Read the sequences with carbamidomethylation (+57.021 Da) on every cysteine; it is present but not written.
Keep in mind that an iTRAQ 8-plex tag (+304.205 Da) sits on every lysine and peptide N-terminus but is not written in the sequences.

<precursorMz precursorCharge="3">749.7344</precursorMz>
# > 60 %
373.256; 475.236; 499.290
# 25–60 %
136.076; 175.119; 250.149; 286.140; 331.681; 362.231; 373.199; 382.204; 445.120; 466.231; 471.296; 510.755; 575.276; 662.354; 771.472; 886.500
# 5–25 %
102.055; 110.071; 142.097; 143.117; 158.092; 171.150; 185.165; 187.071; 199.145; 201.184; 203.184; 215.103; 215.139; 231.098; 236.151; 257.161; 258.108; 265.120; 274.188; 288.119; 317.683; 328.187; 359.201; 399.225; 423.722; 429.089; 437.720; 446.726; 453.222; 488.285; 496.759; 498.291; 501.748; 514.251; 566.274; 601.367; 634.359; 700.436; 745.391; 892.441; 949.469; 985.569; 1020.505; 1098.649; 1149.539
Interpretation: GHYTEGAELVDAVLDVVR 99%
Formula: C92[13C]7H159N26[15N]O32
Calculated monoisotopic mass: 2246.1850 Da
Bond coverage: 17 of 17
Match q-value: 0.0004
From protein: Tubulin beta chain (Tubb4a, A6KQR9)
Location: 104-121
Marked peaks:
| m/z | ion |
|---|---|
| 102.055 | immonium E |
| 110.071 | immonium H |
| 136.076 | immonium Y |
| 158.092 | y1-NH3 |
| 171.150 | int VV-CO |
| 175.119 | y1 |
| 187.071 | int EG |
| 199.145 | int VV |
| 215.103 | int VD |
| 231.098 | int TE |
| 250.149 | b2++ |
| 257.161 | y2-NH3 |
| 258.108 | int EGA |
| 265.120 | int YT |
| 274.188 | y2 |
| 286.140 | int VDA |
| 288.119 | int TEG |
| 328.187 | int LVD |
| 331.681 | b3++ |
| 362.231 | b1 |
| 373.199 | b4-H2O++ |
| 373.256 | y3 |
| 382.204 | b4++ |
| 399.225 | int LVDA |
| 437.720 | b5-H2O++ |
| 446.726 | b5++ |
| 466.231 | b6-H2O++ |
| 471.296 | a2 |
| 475.236 | b6++ |
| 488.285 | y4 |
| 499.290 | b2 |
| 501.748 | b7-H2O++ |
| 510.755 | b7++ |
| 566.274 | b8-H2O++ |
| 575.276 | b8++ |
| 601.367 | y5 |
| 634.359 | a3 |
| 662.354 | b3 |
| 700.436 | y6 |
| 745.391 | b4-H2O |
| 771.472 | y7 |
| 886.500 | y8 |
| 892.441 | b5 |
| 949.469 | b6 |
| 985.569 | y9 |
| 1020.505 | b7 |
| 1098.649 | y10 |
| 1149.539 | b8 |

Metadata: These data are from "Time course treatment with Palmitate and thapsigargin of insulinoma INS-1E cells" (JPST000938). The sample material stems from Rattus rattus. Protease for the digest: trypsin. MS2 spectra: HCD, acquired on LTQ Orbitrap Velos.